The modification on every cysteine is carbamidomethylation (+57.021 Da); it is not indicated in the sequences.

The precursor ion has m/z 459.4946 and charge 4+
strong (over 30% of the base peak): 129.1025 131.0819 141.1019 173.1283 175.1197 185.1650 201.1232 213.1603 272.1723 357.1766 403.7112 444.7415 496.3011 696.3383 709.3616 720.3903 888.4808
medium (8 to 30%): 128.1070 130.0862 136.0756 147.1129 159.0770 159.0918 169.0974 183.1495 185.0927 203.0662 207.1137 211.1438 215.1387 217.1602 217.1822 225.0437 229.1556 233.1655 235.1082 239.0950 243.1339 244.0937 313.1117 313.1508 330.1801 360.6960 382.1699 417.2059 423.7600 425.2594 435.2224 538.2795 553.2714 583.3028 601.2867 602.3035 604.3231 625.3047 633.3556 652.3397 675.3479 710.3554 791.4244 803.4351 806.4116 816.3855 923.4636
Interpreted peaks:
175.1197 → y1 +R
425.2594 → y3 +HL
496.3011 → y4 +A
633.3556 → y5 +H
720.3903 → y6 +S
360.6960 → y6 2+
791.4244 → y7 +A
888.4808 → y8 +P
444.7415 → y8 2+
652.3397 → y12 2+
201.1232 → b2 +LS
435.2224 → b4 +FS
330.1801 → b3-H2O
417.2059 → b4-H2O
601.2867 → b6-H2O
816.3855 → b8-H2O
173.1283 → a2
313.1508 → internal PSQ
Sequence: LSFSPSQSLPASHAHLR (almost certain, 99%)
Modifications: none
Formula: C81H127N25O24
Precursor error: +0.4 ppm
Backbone bonds with an ion: 10 of 16
Protein: Alpha-2-macroglobulin (A2M, P01023)
Species: Homo sapiens
Measured neutral mass: 1833.949 Da
Termini: one end was not made by the enzyme

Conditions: Source species: Homo sapiens. Recorded for this sample: material: wound fluid; clinical group: fingertip amputation wound; treatment: silicone finger cap. The digest was prepared with trypsin. Tandem mass spectra were obtained on Q Exactive HF.